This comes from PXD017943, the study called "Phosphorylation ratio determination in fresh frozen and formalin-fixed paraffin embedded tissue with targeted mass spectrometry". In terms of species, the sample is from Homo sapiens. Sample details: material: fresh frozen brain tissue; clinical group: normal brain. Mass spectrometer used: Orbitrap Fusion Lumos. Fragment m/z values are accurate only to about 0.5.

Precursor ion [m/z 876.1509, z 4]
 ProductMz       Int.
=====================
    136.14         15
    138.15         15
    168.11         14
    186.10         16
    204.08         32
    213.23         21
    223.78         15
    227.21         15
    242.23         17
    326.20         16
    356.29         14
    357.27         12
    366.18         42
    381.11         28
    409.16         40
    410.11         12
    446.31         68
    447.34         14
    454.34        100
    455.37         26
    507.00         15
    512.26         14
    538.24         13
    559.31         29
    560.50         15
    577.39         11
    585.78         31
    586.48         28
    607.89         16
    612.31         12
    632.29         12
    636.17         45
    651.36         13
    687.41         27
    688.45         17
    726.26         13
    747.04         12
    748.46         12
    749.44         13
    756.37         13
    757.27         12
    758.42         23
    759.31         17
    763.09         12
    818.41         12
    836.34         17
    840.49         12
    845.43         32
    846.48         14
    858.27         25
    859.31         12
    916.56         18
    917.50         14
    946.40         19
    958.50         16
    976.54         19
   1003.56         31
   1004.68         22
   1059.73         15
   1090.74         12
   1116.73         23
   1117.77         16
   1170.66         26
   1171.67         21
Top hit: no reliable match